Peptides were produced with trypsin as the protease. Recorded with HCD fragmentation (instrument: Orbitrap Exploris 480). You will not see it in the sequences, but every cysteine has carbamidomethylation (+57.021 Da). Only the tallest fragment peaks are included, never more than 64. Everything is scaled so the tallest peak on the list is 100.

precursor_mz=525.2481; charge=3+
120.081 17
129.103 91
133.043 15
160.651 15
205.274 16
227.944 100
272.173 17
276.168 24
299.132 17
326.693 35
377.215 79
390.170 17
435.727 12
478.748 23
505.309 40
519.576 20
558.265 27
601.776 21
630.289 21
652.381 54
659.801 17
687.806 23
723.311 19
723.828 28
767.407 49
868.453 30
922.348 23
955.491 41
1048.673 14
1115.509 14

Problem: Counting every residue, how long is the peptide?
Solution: Peptide length = 14 residues.

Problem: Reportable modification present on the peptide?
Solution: No, none.

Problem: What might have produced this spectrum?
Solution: KADGSCSTDFKTTR
Reliability: very strong, 99%

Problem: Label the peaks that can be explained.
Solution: {"276.17": "y2 +TR", "377.22": "y3 +T", "505.31": "y4 +K", "652.38": "y5 +F", "326.69": "y5^2", "767.41": "y6 +D", "868.45": "y7 +T", "955.49": "y8 +S", "1115.51": "y9 +C", "558.27": "y9^2", "601.78": "y10^2 +S", "630.29": "y11^2 +G", "687.81": "y12^2 +D", "723.31": "y13^2 +A", "922.35": "b9", "519.58": "parent-17^3", "120.08": "immonium F", "133.04": "immonium C(cam)"}

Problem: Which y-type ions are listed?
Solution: y2, y3, y4, y5, y6, y7, y8, y9, y10, y11, y12 and y13.